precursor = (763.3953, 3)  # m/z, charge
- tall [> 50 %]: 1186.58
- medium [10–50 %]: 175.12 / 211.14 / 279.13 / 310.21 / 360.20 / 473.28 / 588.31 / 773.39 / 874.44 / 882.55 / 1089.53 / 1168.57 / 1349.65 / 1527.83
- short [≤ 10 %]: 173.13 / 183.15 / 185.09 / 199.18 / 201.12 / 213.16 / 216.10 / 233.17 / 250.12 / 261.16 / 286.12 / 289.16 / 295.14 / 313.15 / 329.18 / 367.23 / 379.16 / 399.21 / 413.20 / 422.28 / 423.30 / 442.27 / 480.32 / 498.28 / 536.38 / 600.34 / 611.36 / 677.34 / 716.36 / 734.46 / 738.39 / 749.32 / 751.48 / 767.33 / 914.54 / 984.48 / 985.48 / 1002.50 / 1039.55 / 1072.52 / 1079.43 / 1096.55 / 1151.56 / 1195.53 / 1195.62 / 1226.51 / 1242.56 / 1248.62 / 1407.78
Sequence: GMPLVLLTNYPSQTGQDLANR, probability 0.99
Mods: none | Chemical formula: C99H162N28O32S | Monoisotopic mass: 2287.1631 Da | Matched intensity: 68% | Backbone bonds with an ion: 16 of 20 | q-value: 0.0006 | Stretches of unproven order: G1-P3, L7-N9
Labelled peaks:
- 1186.58: y11
- 874.44: y8
- 773.39: y7
- 1168.57: y11-H2O
- 1089.53: y10
- 473.28: y4
- 588.31: y5
- 310.21: int PLV
- 1349.65: y12
- 211.14: int PL
- 175.12: y1
- 360.20: y3
- 216.10: int TN
- 498.28: b5
- 183.15: int PL-CO
- 423.30: int PLVL
- 1002.50: y9
- 985.48: y9-NH3
- 716.36: y6
- 286.12: b3
- 399.21: b4
- 611.36: b6
- 295.14: int PSQ-H2O
- 289.16: y2
- 984.48: y9-H2O
- 536.38: int PLVLL
- 313.15: int PSQ
- 379.16: int TNY
- 185.09: int PS
- 442.27: int LLTN
- 213.16: int LV
- 329.18: int LTN

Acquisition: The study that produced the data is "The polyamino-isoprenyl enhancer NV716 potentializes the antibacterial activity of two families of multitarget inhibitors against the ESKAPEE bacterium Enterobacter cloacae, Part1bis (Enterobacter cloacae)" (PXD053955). The sample was sourced from Enterobacter cloacae. The study tests whether the membrane-permeabilizing enhancer NV716 lets oxadiazolone (OX) and cyclipostin/cyclophostin (CyC) inhibitors act on Enterobacter cloacae. It identifies their protein targets by click-chemistry activity-based protein profiling. Cultures were treated with alkyne probes iBPyneOX or CyC32yne plus NV716, or DMSO plus NV716 as the control. Biotin-clicked proteins were enriched on streptavidin and compared by label-free quantification. Conditions of this sample: strain: ATCC 23355; material: cell lysate; extract: streptavidin enrichment of click-labelled proteins. The digest was prepared with trypsin. Instrument: Q Exactive Plus. Fragment peaks have been charge-reduced to 1+ wherever their charge could be determined.